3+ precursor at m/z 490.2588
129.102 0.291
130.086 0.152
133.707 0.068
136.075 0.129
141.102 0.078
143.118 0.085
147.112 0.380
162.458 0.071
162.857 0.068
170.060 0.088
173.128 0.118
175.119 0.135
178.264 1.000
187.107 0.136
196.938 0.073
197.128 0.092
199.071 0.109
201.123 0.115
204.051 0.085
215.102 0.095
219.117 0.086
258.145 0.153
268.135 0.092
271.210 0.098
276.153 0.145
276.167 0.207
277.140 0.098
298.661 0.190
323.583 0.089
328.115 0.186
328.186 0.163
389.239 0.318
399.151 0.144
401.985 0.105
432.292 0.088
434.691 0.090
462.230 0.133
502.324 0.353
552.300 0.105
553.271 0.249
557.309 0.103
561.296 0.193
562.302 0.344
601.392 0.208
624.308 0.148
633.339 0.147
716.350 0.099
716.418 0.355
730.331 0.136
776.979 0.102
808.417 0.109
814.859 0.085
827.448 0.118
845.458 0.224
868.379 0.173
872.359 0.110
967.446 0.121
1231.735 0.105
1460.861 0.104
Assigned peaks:
* 147.112 = y1 +K
* 276.153 = y2 +E
* 389.239 = y3 +L
* 502.324 = y4 +L
* 601.392 = y5 +V
* 716.418 = y6 +D
* 845.458 = y7 +E
* 553.271 = b5
* 277.140 = b5++
* 624.308 = b6 +A
* 868.379 = b8 +ED
* 434.691 = b8++
* 967.446 = b9 +V
* 129.102 = y1-H2O
* 130.086 = y1-NH3
* 258.145 = y2-H2O
* 827.448 = y7-H2O
* 268.135 = b5-H2O++
* 328.186 = int DVL
Likeliest peptide: KHTDAAEDVLLEK [very high]
Chemical formula: C63H105N17O23; Precursor mass error: -1.6 ppm; Intensity explained: 41%; Backbone bonds with an ion: 8 of 12; Measured neutral mass: 1467.755 Da; Order not shown by the fragments: K1-A5

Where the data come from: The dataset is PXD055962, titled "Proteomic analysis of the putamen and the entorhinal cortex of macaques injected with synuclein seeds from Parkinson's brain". Recorded for this sample: organism: Papio (baboon). Protease used: trypsin. How were the spectra acquired? On Orbitrap Fusion Lumos, using HCD.